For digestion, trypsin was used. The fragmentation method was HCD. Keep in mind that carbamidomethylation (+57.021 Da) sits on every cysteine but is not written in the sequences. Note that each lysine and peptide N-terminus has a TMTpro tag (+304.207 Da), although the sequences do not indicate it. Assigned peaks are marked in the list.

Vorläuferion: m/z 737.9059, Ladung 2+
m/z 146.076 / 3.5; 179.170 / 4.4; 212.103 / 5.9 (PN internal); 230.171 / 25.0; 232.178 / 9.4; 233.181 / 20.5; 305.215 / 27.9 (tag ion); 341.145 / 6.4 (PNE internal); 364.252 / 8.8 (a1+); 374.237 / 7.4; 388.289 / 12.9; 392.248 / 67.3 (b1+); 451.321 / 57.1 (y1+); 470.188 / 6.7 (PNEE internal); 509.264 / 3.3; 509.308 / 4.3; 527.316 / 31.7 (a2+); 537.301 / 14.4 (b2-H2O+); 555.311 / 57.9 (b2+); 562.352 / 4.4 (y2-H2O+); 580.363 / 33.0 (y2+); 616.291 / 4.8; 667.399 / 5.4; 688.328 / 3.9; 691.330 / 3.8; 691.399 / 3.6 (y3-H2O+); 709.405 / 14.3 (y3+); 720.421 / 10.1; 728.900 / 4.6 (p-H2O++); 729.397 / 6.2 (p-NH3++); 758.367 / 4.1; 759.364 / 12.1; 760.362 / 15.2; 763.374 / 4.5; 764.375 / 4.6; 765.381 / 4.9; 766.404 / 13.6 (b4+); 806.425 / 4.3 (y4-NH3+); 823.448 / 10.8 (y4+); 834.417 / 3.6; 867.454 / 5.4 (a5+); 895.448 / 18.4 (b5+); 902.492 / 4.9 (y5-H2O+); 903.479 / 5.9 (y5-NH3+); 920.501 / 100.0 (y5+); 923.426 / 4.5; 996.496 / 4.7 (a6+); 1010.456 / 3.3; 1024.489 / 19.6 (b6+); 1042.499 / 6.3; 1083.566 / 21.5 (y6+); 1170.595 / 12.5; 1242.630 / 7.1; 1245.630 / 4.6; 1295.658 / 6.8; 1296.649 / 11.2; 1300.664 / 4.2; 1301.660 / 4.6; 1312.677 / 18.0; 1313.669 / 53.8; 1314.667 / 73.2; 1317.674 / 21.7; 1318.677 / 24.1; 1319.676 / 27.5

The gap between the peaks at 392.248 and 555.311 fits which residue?
Peak-to-peak difference 163.063; matches tyrosine (Y), residue mass 163.063.

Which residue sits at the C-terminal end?
Lysine, written K.

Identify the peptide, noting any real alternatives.
SYPNEEK, firm, 99%